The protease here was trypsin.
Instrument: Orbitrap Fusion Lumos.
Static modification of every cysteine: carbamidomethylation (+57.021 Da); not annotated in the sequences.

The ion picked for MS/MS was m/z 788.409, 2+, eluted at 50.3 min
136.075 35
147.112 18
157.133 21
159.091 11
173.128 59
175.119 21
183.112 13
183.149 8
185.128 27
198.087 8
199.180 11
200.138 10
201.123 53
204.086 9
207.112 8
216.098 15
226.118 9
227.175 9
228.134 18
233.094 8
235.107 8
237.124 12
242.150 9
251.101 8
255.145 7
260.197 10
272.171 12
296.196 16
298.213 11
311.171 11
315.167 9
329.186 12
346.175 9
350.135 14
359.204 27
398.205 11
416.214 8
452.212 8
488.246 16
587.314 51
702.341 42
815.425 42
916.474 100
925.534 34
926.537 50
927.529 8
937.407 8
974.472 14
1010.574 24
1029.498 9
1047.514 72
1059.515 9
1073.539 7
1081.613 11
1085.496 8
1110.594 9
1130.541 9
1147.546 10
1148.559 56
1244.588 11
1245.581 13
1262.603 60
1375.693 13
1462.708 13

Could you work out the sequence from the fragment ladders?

The precursor m/z of 788.409 at charge 2+ translates to a neutral mass of 1574.803 Da.

Stepping through the y ions from the C-terminus, beginning from water plus a proton (19.018):
y1 175.119: +156.101 = R
y2 272.171: +97.052 = P
y3 359.204: +87.033 = S
y4 488.246: +129.042 = E
y5 587.314: +99.068 = V
y6 702.341: +115.027 = perhaps D
y7 815.425: +113.084 = L/I
y8 916.474: +101.049 = T
y9 1047.514: +131.040 = M
y10 1148.559: +101.045 = T
y11 1262.603: +114.044 = N
y12 1375.693: +113.090 = L/I
y13 1462.708: +87.015 = S
MH+ minus the last y ion: 113.10 = L/I

The steps fix LSLNTMTL(115.027 Da)VESPR, where a mass stands for residues that they leave open. Mass does not tell L from I, so L stands for either.

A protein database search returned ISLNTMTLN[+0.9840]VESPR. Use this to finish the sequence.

Gap 115.027 -> N[+0.9840] (115.027)
Calculated mass 1574.797 Da; observed 1574.803 Da.

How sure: 0.99
Marked peaks: 175.119 (y1 +R) | 272.171 (y2 +P) | 359.204 (y3 +S) | 488.246 (y4 +E) | 587.314 (y5 +V) | 702.341 (y6 +N[+0.9840]) | 815.425 (y7 +L) | 916.474 (y8 +T) | 1047.514 (y9 +M) | 1148.559 (y10 +T) | 1262.603 (y11 +N) | 1375.693 (y12 +L) | 1462.708 (y13 +S) | 201.123 (b2 +IS) | 255.145 (y2-17) | 1029.498 (y9-18) | 1130.541 (y10-18) | 1244.588 (y11-18) | 1245.581 (y11-17) | 183.112 (b2-18) | 296.196 (b3-18) | 173.128 (a2) | 198.087 (int NT-18) | 200.138 (int LN-28) | 216.098 (int NT) | 228.134 (int LN) | 233.094 (int TM) | 315.167 (int SLN) | 416.214 (int SLNT)